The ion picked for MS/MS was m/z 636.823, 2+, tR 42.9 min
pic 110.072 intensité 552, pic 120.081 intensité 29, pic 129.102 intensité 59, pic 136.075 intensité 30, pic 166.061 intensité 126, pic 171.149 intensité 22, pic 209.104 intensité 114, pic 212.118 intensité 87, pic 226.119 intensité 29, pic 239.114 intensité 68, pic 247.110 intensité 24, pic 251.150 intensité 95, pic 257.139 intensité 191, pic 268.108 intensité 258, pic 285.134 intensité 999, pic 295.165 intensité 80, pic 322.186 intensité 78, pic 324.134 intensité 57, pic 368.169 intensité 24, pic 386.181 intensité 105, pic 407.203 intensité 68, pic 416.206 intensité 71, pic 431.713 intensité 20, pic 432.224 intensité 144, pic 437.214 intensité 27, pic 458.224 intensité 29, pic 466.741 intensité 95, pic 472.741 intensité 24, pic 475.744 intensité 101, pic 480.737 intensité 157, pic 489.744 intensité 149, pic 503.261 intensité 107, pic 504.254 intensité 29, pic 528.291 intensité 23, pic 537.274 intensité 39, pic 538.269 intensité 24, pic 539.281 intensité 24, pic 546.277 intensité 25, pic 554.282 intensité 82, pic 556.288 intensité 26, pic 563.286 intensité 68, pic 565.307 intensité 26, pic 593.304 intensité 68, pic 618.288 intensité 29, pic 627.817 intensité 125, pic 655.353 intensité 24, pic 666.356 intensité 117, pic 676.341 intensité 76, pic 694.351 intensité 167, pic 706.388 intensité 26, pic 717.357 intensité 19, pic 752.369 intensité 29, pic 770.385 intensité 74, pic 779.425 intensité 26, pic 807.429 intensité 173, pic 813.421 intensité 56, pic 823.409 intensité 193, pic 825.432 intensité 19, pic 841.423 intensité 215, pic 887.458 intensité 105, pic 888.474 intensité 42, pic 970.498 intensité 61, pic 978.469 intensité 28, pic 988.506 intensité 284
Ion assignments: y2 295.165 | y3 432.224 | y4 503.261 | y5 618.288 | y6 717.357 | y8 887.458 | y9 988.506 | y10++ 563.286 | b2 285.134 | b3 386.181 | b5 556.288 | b6 655.353 | b7 770.385 | b8 841.423 | b9 978.469 | b9++ 489.744 | b10++ 546.277 | y9-H2O 970.498 | y10-H2O++ 554.282 | b3-H2O 368.169 | b5-H2O 538.269 | b7-H2O 752.369 | b8-H2O 823.409 | b9-H2O++ 480.737 | b10-H2O++ 537.274 | a2 257.139 | a5 528.291 | a8 813.421 | prec-H2O++ 627.817 | int(AH) 209.104 | int(HT) 239.114 | int(HL) 251.150 | int(AHL) 322.186 | int(DAHL) 437.214 | H immonium 110.072 | F immonium 120.081 | Y immonium 136.075
Rank 1: FHTGLVDAHLY
P(correct): 99%
PTMs: none | Chemical formula: C60H85N15O16 | Calculated mass: 1271.6299 Da | Explained intensity: 71% | Protein: Translation initiation factor eIF2B subunit gamma (EIF2B3, Q9NR50) | Precursor neutral mass: 1271.631 Da

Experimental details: Species: Homo sapiens. Fragmentation used: HCD.